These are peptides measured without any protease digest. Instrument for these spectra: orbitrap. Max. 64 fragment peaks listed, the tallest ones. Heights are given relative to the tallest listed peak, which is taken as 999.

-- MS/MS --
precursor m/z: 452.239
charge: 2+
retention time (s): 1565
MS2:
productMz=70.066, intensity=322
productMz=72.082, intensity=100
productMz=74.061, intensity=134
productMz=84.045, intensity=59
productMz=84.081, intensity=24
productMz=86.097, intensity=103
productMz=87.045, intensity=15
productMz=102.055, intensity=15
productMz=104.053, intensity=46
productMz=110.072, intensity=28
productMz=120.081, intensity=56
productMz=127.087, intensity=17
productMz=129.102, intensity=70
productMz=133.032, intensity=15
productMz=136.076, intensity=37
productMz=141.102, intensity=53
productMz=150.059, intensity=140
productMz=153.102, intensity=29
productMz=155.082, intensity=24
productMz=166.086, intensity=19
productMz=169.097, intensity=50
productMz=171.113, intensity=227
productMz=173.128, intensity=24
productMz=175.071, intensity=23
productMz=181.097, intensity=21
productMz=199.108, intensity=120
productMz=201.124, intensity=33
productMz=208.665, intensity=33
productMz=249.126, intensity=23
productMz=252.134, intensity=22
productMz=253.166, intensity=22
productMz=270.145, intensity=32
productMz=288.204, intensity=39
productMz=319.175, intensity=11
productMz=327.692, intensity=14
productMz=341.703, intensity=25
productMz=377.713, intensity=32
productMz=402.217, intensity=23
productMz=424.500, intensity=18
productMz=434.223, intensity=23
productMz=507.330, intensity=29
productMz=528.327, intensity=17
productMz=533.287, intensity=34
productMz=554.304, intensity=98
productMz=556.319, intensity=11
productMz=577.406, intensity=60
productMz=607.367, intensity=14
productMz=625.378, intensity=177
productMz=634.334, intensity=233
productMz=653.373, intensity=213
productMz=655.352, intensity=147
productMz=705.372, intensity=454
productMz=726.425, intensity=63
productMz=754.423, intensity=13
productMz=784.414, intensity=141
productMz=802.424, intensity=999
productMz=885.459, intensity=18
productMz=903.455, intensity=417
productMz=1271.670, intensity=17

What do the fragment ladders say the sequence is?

Precursor record: m/z 452.239 | charge 2+ | neutral mass 902.463 Da.

y series, read from the C-terminus, beginning at water plus a proton (19.018):
y1 150.059: +131.041 = M
y2 249.126: +99.067 = V
y4 533.287: +284.161 = a gap that fits Q + R (order open)
y5 634.334: +101.047 = T
y6 705.372: +71.038 = A
y7 802.424: +97.052 = P
From the last y ion to the whole peptide (MH+): 101.05 = T

b ladder, starting at 1.007 for a proton, read from the N-terminus:
b2 199.108: +198.101 = a gap that fits P + T (order open)
b3 270.145: +71.037 = A
b ion 655.352: +385.207 = a gap (residues unknown)
b ion 754.423: +99.071 = V
Mass difference, last b ion to MH+ minus H2O: 131.04 = M

Together the steps give TPAT[284.161 Da]VM, with each open stretch written as its mass.

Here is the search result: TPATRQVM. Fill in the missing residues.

284.161 = RQ (calculated 284.160)
Peptide mass: 902.464 Da (calculated).

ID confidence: confident
Peak annotations:
* 150.059 = y1
* 249.126 = y2
* 533.287 = y4
* 634.334 = y5
* 705.372 = y6
* 802.424 = y7
* 199.108 = b2
* 270.145 = b3
* 655.352 = b6
* 754.423 = b7
* 377.713 = b7 2+
* 784.414 = y7-H2O
* 181.097 = b2-H2O
* 252.134 = b3-H2O
* 319.175 = b6-H2O 2+
* 74.061 = a1
* 171.113 = a2
* 726.425 = a7
* 141.102 = internal-PA-CO
* 169.097 = internal-PA
* 554.304 = internal-PATRQ
* 653.373 = internal-PATRQV
* 70.066 = imm(P)
* 72.082 = imm(V)
* 84.045 = imm(Q-NH3)
* 104.053 = imm(M)